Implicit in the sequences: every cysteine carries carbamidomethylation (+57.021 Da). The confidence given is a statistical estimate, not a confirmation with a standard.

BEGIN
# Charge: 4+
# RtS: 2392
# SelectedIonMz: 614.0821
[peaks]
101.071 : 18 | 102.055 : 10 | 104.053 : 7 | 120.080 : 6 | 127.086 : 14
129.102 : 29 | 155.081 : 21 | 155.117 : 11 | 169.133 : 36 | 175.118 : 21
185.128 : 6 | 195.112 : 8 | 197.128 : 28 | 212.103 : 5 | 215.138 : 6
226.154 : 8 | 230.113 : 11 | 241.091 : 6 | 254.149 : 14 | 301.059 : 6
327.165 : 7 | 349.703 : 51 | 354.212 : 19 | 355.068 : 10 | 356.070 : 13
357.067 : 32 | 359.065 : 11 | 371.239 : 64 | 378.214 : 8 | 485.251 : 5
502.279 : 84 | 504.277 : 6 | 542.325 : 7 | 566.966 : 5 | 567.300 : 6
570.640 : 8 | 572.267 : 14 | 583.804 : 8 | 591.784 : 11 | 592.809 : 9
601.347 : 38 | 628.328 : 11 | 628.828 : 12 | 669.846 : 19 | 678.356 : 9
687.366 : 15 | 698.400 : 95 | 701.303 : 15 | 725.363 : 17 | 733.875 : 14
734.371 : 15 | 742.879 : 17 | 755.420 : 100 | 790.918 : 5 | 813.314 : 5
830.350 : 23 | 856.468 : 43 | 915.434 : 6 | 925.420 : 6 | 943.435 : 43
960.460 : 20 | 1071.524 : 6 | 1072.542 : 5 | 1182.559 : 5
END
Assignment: (+26.02)-KGDSSAEELKLATQLTGPVMPVR
Estimated confidence: 0.85
Intensity explained: 79%
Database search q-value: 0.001
Protein match: Large ribosomal subunit protein eL13 (RPL13, P26373)
Organism: Homo sapiens
Observed mass: 2452.299 Da
Assigned peaks: 175.12 -> y1+; 371.24 -> y3+; 502.28 -> y4+; 601.35 -> y5+; 698.40 -> y6+; 349.70 -> y6++; 755.42 -> y7+; 378.21 -> y7++; 856.47 -> y8+; 155.12 -> b1+; 327.17 -> b3+; 572.27 -> b6+; 701.30 -> b7+; 830.35 -> b8+; 943.44 -> b9+; 1071.52 -> b10+; 592.81 -> b11++; 628.33 -> b12++; 742.88 -> b14++; 566.97 -> b16+++; 354.21 -> y3-NH3+; 485.25 -> y4-NH3+; 195.11 -> b2-NH3+; 155.08 -> b3-H2O++; 925.42 -> b9-H2O+; 583.80 -> b11-H2O++; 669.85 -> b13-H2O++; 733.88 -> b14-H2O++; 734.37 -> b14-NH3++; 915.43 -> a9+; 169.13 -> int. PV-CO; 185.13 -> int. LA; 197.13 -> int. PV; 212.10 -> int. TQ-H2O; 215.14 -> int. LT; 230.11 -> int. TQ; 254.15 -> int. GPV; 101.07 -> Imm-Q; 102.06 -> Imm-E; 104.05 -> Imm-M; 567.30 -> b16+++ iso1; 628.83 -> b12++ iso1

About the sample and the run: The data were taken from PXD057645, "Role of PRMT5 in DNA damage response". Source organism: Homo sapiens. Experimental condition: treatment: untreated. Protein cleavage by trypsin. Fragmentation by HCD; spectra measured on Orbitrap Exploris 240.